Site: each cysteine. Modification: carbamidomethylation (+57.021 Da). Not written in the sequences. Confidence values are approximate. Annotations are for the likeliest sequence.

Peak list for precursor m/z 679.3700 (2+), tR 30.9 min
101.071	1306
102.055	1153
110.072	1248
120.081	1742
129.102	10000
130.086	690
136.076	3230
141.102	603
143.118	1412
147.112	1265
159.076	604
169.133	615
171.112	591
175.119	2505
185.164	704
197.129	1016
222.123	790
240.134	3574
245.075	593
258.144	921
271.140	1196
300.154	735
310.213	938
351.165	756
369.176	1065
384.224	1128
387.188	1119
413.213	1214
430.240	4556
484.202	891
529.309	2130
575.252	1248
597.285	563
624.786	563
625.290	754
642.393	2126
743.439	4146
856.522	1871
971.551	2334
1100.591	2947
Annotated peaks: y4 430.240; y7 743.439; b2-H2O 240.134; y10 1100.591; y1 175.119; y9 971.551; y5 529.309; y6 642.393; y8 856.522; y4-NH3 413.213; a1 102.055; b3 387.188; b3-H2O 369.176; internal-VP 197.129; internal-LVP 310.213; b2 258.144; b4-H2O 484.202; internal-VP-CO 169.133; internal-SA 159.076; internal-ED 245.075; b5-H2O 597.285
Candidates, best first:
- EKEDLTLVPSAR (confidence 99%)
PTMs: none
Elemental formula: C58H100N16O21
Matched intensity: 55%
Bonds covered: 8 of 11
Protein's organism: Phaeodactylum tricornutum
Measured neutral mass: 1356.725 Da
Order not fixed by the main ion series: E1-K2, P9-A11

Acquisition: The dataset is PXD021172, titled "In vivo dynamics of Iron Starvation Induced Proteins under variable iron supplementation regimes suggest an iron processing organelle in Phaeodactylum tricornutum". Organism(s): Phaeodactylum tricornutum. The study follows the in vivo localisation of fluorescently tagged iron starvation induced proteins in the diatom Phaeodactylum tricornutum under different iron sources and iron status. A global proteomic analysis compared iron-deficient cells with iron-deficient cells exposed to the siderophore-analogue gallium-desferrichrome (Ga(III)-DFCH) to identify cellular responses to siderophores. Sample details: material: cells. Proteins were proteolysed with trypsin. Acquired on Q Exactive Plus.